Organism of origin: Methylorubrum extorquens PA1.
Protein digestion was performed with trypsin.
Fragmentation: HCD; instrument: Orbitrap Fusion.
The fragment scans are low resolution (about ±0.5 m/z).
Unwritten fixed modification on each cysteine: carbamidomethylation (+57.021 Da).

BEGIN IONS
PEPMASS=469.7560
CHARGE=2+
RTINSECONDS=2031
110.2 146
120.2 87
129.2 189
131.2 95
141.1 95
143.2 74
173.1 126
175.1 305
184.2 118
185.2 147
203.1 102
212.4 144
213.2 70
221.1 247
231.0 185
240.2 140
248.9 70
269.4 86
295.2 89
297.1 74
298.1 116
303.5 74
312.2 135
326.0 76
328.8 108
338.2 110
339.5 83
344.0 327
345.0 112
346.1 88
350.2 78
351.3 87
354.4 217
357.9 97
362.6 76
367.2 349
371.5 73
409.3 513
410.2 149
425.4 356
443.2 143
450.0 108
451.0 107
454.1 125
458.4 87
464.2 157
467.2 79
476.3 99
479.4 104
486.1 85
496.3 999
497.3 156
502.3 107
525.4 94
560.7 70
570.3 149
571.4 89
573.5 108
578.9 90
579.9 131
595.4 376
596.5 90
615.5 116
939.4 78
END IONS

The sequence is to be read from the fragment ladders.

Neutral precursor mass: 937.497 Da, from m/z 469.7560 at charge 2+.

y series, read from the C-terminus, beginning at water plus a proton (19.018):
y1 175.1: +156.1 = R
y2 312.2: +137.1 = H
y3 425.4: +113.2 = L/I
y4 496.3: +70.9 = A
y5 595.4: +99.1 = V
What remains between the final y ion and the whole peptide (MH+)? 343.1 = a stretch that the mass alone does not identify

Stepping through the b ions from the N-terminus, beginning from a proton (1.007):
b2 231.0: +230.0 = a gap that could be D + D, or E + T, or M + V
b3 344.0: +113.0 = L/I
b4 443.2: +99.2 = V

These singly charged ions give only part of the sequence: <230.0>LVALHR. Read L as L or I.

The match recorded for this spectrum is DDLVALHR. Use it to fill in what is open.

The gap of 230.0 is DD, calculated 230.054.
Calculated mass 937.498 Da; observed 937.497 Da.

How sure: very strong, 99%
Fragment annotation: {"110.2": "imm(H)", "175.1": "y1+", "203.1": "a2+", "231.0": "b2+", "248.9": "y4++", "312.2": "y2+", "326.0": "b3-H2O+", "344.0": "b3+", "425.4": "y3+", "443.2": "b4+", "496.3": "y4+", "497.3": "y4+ 13C", "595.4": "y5+", "596.5": "y5+ 13C"}